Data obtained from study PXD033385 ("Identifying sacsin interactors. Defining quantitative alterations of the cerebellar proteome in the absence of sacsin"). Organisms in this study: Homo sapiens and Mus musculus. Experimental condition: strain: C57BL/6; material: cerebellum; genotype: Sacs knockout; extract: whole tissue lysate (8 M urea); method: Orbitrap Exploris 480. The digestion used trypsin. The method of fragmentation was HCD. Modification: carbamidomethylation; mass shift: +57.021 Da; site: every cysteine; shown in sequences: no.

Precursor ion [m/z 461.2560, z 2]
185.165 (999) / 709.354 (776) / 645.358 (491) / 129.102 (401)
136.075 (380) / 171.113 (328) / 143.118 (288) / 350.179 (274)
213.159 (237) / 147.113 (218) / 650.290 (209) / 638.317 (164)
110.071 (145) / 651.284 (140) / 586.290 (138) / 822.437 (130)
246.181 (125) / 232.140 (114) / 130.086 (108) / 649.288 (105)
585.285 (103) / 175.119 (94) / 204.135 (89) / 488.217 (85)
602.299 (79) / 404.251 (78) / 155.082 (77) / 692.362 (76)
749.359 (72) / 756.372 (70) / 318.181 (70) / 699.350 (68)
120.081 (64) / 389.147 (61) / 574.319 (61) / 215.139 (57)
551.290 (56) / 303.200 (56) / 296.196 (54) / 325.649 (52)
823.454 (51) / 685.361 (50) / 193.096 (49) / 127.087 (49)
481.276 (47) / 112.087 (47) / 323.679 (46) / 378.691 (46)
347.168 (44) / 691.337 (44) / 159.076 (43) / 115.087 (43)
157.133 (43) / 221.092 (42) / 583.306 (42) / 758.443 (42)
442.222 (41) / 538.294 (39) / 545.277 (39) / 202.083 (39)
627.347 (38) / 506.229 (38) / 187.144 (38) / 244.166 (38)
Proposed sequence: VIASM[Oxidation]TVGK - 0.99
Modifications: oxidation on M5; Mass error: -2.9 ppm; Share of listed intensity explained: 48%; Cleavages seen: 8 of 8; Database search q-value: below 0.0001; Observed mass: 920.497 Da; Order not fixed by the main ion series: none
Ion assignments: y1+ (147.113) | y2+ (204.135) | y3+ (303.200) | y4+ (404.251) | y5+ (551.290) | y6+ (638.317) | y7+ (709.354) | y8+ (822.437) | b2+ (213.159) | y1-H2O+ (129.102) | y1-NH3+ (130.086) | y6-CH4SO+ (574.319) | y7-CH4SO+ (645.358) | y7-H2O+ (691.337) | y8-CH4SO+ (758.443) | a2+ (185.165)